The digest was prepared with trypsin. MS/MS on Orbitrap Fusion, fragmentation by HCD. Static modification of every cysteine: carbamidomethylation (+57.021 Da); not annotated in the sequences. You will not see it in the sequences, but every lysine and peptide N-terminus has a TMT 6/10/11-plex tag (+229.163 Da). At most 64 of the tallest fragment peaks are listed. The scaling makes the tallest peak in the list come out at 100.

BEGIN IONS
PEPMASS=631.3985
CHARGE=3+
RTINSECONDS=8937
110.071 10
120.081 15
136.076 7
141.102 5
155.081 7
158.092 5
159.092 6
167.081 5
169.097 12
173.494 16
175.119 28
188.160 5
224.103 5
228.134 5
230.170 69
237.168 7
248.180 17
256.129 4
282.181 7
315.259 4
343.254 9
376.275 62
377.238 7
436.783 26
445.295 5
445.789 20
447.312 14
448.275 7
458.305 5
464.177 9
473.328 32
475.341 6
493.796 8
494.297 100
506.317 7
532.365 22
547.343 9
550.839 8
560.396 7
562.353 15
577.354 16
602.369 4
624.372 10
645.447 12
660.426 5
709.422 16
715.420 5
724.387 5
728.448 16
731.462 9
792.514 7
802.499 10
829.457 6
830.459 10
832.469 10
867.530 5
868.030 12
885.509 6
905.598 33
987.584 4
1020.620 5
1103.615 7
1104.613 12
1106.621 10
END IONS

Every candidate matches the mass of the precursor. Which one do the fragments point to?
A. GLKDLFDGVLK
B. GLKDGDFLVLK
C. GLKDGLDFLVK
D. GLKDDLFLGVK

D. Matches among the b and y ions: 5 for A, 3 for B, 5 for C and 13 for D.

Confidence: 0.98
What each peak is:
120.081 immonium F
230.170 tag ion
376.275 y1
436.783 b4^2
475.341 y2
494.297 b5^2
532.365 y3
550.839 b6^2
624.372 b7^2
645.447 y4
709.422 b9^2
792.514 y5
905.598 y6
987.584 b5
1020.620 y7